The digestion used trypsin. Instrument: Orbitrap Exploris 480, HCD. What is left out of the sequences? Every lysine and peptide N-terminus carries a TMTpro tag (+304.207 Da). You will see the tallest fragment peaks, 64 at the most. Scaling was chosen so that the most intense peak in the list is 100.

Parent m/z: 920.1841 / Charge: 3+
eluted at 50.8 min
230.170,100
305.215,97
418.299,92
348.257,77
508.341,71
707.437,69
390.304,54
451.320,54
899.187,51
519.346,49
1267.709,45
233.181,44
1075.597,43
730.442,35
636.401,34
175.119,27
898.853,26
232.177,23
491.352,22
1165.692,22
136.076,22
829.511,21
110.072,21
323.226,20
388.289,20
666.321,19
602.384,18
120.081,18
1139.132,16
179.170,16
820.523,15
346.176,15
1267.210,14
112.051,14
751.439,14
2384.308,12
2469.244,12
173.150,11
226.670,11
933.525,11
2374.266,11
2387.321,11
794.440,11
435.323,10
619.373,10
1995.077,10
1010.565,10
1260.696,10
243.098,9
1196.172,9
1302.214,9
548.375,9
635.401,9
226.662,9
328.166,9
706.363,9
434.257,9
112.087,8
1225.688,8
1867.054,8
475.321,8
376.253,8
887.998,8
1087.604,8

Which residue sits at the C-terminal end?
K (lysine).

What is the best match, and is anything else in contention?
* LTM(ox)QVSSLQREPFTIAQGK, 99%

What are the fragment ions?
Imm-R-NH3 (112.087), Imm-F (120.081), tag ion (305.215), internal PFT-H2O (328.166), internal PFT (346.176), a1 (390.304), b1 (418.299), y1 (451.320), a2 (491.352), y2 (508.341), b2 (519.346), b3-CH4SO (602.384), y3-NH3 (619.373), y3 (636.401), y4 (707.437), b4-CH4SO (730.442), b4 (794.440), y5 (820.523), b5-CH4SO (829.511), precursor-CH4SO 3+ (898.853), precursor-CH4SO 3+ isotope (899.187), y14 2+ (933.525), y8 (1165.692)

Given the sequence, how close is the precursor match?
Theory gives m/z 920.1854; the error is then -1.4 ppm.

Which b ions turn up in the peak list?
b1, b2 and b4.